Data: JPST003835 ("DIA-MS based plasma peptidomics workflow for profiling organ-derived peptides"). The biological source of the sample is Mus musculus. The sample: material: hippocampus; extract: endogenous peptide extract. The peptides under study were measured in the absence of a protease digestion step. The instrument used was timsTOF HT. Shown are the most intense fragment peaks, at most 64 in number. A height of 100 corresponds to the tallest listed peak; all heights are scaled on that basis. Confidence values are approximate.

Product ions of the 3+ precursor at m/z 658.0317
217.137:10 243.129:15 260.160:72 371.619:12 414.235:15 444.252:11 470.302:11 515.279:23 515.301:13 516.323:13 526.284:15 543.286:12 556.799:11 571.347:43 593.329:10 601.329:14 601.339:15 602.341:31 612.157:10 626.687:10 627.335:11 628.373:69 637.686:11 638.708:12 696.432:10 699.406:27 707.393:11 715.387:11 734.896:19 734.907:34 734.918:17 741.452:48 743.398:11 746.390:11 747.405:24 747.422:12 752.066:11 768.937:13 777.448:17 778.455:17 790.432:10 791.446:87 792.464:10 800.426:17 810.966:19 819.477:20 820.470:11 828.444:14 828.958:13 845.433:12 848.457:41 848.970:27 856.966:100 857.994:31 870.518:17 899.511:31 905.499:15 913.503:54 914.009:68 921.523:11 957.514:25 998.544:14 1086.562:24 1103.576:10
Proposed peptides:
* AVKDTILQENLKDIMLQ, 99%
Theoretical neutral mass: 1971.0711 Da
Mass error: +1.1 ppm
Bond coverage: 13 of 16
Protein match: Guanine nucleotide-binding protein subunit alpha-12 (Gna12, P27600)
Residues: 363-379
Protein's organism: Mus musculus
Assignments: 856.966 b(15)^2, 791.446 b(14)^2, 260.160 y(2), 628.373 b(6), 914.009 b(16)^2 M+1, 913.503 b(16)^2, 741.452 b(7), 848.457 b(15)-NH3^2, 734.907 b(13)^2, 957.514 y(8)-NH3, 747.405 y(6), 1086.562 y(9)-NH3, 515.279 b(5), 243.129 y(2)-NH3, 414.235 b(4), 601.329 y(15)^3, 828.444 y(14)-H2O^2, 998.544 b(9), 543.286 y(9)-H2O^2, 556.799 b(10)^2, 1103.576 y(9)